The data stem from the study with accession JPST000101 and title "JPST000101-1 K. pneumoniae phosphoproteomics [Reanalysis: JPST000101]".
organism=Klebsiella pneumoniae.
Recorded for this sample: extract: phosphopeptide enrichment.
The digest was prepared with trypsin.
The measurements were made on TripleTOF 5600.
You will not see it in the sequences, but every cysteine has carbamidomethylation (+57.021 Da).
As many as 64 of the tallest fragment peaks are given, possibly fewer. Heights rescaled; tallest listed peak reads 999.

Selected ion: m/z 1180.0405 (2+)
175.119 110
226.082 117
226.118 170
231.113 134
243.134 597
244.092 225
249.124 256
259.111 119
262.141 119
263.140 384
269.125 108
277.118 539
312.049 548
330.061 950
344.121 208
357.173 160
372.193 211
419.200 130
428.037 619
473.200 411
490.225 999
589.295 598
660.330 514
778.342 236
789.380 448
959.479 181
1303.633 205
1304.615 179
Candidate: EFLENYLM[+15.9949]TDQGLEAVNNDK (0.90)
Mods: oxidation on M8 | Chemical formula: C101H155N25O38S | Mass error: -0.9 ppm | Share of listed intensity explained: 61% | Bond coverage: 7 of 19 | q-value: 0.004 | Observed mass: 2358.066 Da | Order not fixed by the main ion series: E1-F2, L3-Q11, G12-L13, D19-K20
Peaks accounted for:
175.119 110 unknown
226.082 117 int(EN-H2O)
226.118 170 unknown
231.113 134 unknown
243.134 597 int(LE)
244.092 225 int(EN)
249.124 256 a2
259.111 119 b2-H2O
262.141 119 y2
263.140 384 unknown
269.125 108 unknown
277.118 539 b2
312.049 548 unknown
330.061 950 unknown
344.121 208 int(NND)
357.173 160 unknown
372.193 211 b3-H2O
419.200 130 unknown
428.037 619 unknown
473.200 411 y4-NH3
490.225 999 y4
589.295 598 y5
660.330 514 y6
778.342 236 b6-H2O
789.380 448 y7
959.479 181 y9
1303.633 205 unknown
1304.615 179 unknown